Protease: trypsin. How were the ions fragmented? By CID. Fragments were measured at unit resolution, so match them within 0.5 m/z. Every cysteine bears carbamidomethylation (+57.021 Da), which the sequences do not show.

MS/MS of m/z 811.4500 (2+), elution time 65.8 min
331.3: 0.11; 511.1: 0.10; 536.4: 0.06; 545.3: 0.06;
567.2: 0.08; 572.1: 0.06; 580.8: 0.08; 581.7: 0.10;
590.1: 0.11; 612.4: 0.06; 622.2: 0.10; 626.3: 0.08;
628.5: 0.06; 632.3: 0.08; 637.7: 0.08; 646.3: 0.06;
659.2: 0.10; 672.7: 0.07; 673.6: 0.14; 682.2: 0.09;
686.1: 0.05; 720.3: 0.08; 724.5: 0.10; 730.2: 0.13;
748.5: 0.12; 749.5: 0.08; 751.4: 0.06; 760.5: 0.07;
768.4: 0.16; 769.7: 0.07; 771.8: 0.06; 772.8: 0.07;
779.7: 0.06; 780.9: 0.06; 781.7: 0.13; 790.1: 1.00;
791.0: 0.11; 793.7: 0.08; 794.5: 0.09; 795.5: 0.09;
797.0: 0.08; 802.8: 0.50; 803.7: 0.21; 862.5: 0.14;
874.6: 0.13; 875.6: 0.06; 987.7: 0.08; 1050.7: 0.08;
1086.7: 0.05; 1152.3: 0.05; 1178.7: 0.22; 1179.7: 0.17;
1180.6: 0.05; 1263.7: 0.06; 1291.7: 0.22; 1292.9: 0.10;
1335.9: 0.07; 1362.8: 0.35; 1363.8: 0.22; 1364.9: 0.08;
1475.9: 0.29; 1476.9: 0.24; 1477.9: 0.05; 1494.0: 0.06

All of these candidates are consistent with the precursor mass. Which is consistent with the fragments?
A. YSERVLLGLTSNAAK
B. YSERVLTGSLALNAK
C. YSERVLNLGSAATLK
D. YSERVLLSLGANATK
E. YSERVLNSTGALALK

Choice E (YSERVLNSTGALALK). b and y ions that find a matching peak: 10 for A, 10 for B, 14 for C, 9 for D and 21 for E.

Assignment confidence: 0.99
Annotation: 331.3 = y3, 536.4 = b4, 590.1 = b11++, 622.2 = y12++, 673.6 = y7, 682.2 = b13++, 730.2 = y14++, 748.5 = b6, 760.5 = y8, 802.8 = prec-H2O++, 862.5 = b7, 874.6 = y9, 875.6 = y9 iso1, 987.7 = y10, 1050.7 = b9, 1086.7 = y11, 1178.7 = b11, 1179.7 = b11 iso1, 1263.7 = a12, 1291.7 = b12, 1292.9 = b12 iso1, 1362.8 = b13, 1363.8 = b13 iso1, 1475.9 = b14, 1476.9 = b14 iso1